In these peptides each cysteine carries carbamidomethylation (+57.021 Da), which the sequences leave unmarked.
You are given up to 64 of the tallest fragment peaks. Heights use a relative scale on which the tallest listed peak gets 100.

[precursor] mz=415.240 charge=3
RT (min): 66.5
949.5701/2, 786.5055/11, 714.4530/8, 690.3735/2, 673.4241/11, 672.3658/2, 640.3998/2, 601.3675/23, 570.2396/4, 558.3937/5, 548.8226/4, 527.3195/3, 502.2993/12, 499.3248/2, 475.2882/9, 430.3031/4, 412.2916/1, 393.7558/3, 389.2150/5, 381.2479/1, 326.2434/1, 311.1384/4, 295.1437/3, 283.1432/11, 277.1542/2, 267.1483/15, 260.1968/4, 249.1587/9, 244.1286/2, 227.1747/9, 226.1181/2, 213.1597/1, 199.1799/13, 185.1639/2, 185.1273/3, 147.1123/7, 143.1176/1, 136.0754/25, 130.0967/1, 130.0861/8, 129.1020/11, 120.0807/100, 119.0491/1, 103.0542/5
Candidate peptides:
1. FFYLDKGILK [secure, 99%]
Modifications: none
Molecular formula: C63H94N12O14
Calculated monoisotopic mass: 1242.7012 Da
Order not fixed by the main ion series: G7-I8
Peak identities: y1 at 147.1123 | y2 at 260.1968 | y4 at 430.3031 | y5 at 558.3937 | y6 at 673.4241 | y7 at 786.5055 | y7^2 at 393.7558 | y8 at 949.5701 | y8^2 at 475.2882 | y9^2 at 548.8226 | b2 at 295.1437 | y1-H2O at 129.1020 | y1-NH3 at 130.0861 | y4-H2O at 412.2916 | a2 at 267.1483 | internal IL-CO at 199.1799 | internal IL at 227.1747 | internal DK at 244.1286 | internal YL-CO at 249.1587 | internal YL at 277.1542 | internal FY-CO at 283.1432 | internal FY at 311.1384 | F immonium at 120.0807 | Y immonium at 136.0754

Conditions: Organism: Homo sapiens. Recorded for this sample: extract: whole proteome; method: triplex SILAC (light/medium/heavy), basic reversed-phase fractionation, Q Exactive; silac mix: light lenalidomide 1 uM, medium lenalidomide 10 uM, heavy DMSO; fraction: 07. Proteolysis was carried out with trypsin. The peptide ions were fragmented by HCD.